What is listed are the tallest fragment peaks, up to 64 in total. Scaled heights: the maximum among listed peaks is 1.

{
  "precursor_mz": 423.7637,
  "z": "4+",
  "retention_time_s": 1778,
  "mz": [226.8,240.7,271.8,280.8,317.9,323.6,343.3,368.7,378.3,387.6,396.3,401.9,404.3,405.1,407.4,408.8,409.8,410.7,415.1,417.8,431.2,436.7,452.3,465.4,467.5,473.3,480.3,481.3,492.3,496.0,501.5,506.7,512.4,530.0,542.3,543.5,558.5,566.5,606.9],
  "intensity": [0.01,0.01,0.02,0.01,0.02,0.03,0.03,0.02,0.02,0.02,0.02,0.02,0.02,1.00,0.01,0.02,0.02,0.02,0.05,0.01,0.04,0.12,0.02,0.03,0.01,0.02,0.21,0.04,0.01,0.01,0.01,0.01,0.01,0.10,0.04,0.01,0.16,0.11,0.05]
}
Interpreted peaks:
436.7,y6^2+
530.0,y8^2+
558.5,y9^2+
606.9,y10^2+
405.1,y10^3+
343.3,b1
480.3,b2
317.9,b4^2+
481.3,b2 iso1
What it could be: {"[+229.1629]-IHPGGEVAAVK[+229.1629]R": 0.99}
Mods: a TMT 6/10/11-plex tag on the N-terminus and a TMT 6/10/11-plex tag on K11
Monoisotopic mass: 1691.0248 Da
Precursor mass error: +0.5 ppm

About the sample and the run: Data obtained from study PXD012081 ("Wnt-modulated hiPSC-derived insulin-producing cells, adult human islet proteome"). The sample is from Homo sapiens. Digestion enzyme: trypsin. Tandem mass spectra were obtained on Orbitrap Fusion by means of CID fragmentation. Fragment masses are of low resolution, good to about 0.5 m/z.